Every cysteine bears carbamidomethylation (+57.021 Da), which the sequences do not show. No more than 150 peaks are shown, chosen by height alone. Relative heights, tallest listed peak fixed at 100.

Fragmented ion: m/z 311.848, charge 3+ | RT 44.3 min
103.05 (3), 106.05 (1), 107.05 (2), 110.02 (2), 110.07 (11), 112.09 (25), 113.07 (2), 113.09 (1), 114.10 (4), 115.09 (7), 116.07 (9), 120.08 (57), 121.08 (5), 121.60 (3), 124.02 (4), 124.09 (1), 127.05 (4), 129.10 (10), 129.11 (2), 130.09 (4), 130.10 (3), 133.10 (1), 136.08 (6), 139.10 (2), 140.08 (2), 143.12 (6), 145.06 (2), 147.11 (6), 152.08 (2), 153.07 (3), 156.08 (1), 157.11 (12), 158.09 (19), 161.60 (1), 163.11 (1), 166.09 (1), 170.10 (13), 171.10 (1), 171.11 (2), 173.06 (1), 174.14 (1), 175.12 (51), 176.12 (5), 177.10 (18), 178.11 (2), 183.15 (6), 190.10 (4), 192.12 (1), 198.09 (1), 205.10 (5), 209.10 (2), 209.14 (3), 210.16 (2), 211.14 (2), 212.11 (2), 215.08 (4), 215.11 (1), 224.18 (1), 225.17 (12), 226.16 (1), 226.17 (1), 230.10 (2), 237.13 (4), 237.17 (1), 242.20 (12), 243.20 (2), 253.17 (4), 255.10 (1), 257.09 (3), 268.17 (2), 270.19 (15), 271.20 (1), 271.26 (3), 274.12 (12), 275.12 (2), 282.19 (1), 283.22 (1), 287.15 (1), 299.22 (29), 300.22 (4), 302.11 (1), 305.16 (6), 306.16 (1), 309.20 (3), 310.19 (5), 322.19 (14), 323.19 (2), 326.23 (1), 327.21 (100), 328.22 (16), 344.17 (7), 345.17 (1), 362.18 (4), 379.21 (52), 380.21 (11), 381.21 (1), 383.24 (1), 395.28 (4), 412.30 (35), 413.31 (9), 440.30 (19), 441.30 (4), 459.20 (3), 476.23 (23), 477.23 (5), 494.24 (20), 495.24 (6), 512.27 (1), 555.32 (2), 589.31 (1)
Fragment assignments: y1 +R 175.12, y2 +F 322.19, y2(2+) 161.60, y3 +G 379.21, y4 +D 494.24, b2 +RL 270.19, b3 +G 327.21, b4 +L 440.30, b5 +D 555.32, y1-H2O 157.11, y1-NH3 158.09, y2-NH3 305.16, y3-NH3 362.18, y4-H2O 476.23, y5-H2O 589.31, b2-NH3 253.17, b3-H2O 309.20, b3-NH3 310.19, a1 129.11, a2 242.20, a3 299.22, a4 412.30, int(LG-CO) 143.12, int(DG-CO) 145.06, int(LG) 171.11, int(DG) 173.06, int(GF-CO) 177.10, int(GF) 205.10, Imm-R-NH3 112.09, Imm-F 120.08, Imm-R-NH3 isotope 113.09, Imm-F isotope 121.08, y1 isotope 176.12, int(GF-CO) isotope 178.11, a2 isotope 243.20, b2 isotope 271.20, a3 isotope 300.22, y2-NH3 isotope 306.16, y2 isotope 323.19, b3 isotope 328.22, y3 isotope 380.21, y3 2nd isotope 381.21, a4 isotope 413.31, b4 isotope 441.30, y4-H2O isotope 477.23, y4 isotope 495.24
Top candidate: RLGLDGFR
Estimated confidence: secure
Calculated monoisotopic mass: 932.5192 Da | Intensity explained: 75% | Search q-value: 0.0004 | Order not shown by the fragments: R1-L2

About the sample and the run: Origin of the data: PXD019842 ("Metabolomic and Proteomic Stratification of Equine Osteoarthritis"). The analysed material came from Equus caballus. Protein digestion was performed with trypsin. MS instrument: Q Exactive.